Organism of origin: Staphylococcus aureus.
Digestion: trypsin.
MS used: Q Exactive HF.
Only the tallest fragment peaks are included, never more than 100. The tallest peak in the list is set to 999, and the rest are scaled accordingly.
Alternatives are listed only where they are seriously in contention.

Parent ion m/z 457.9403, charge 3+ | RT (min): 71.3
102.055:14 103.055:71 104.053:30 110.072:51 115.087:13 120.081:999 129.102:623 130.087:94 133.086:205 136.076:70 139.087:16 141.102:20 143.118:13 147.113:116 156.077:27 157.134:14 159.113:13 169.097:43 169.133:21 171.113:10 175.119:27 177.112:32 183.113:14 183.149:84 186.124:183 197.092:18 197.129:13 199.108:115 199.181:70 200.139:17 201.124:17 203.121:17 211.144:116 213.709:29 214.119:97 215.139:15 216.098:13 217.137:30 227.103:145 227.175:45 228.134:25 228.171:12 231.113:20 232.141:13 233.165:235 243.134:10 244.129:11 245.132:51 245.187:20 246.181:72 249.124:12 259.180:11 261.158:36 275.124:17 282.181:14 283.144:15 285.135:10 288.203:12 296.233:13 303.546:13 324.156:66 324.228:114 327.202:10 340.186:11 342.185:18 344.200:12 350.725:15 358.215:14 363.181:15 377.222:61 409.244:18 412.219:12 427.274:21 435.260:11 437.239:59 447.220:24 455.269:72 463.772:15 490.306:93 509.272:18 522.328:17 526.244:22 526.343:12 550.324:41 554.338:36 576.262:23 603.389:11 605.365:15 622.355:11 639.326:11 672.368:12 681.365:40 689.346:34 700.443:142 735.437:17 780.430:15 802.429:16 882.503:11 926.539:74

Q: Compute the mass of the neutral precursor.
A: 1370.799 Da, the result of (m/z minus 1.00728) times 3.

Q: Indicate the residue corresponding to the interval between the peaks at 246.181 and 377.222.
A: They sit 131.041 apart, and that matches methionine (M) (residue mass 131.040).

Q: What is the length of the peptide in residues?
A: 12 amino acid residues.

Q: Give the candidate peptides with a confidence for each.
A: FIGKPEPIIMVK (confidence 0.99)

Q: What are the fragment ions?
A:
E immonium 102.055
M immonium 104.053
F immonium 120.081
y1-H2O 129.102
y1-NH3 130.087
y1 147.113
y2-H2O 228.171
a2 233.165
y2 246.181
b2 261.158
internal-PEP 324.156
internal-PII 324.228
internal-EPI 340.186
internal-IMV 344.200
y6++ 350.725
internal-IIM 358.215
y3 377.222
internal-GKPE 412.219
internal-PEPI 437.239
internal-PIIM 455.269
y8++ 463.772
y4 490.306
internal-PEPII 550.324
internal-PIIMV 554.338
y5 603.389
b6 672.368
internal-PEPIIM 681.365
y6 700.443
b8 882.503
y8 926.539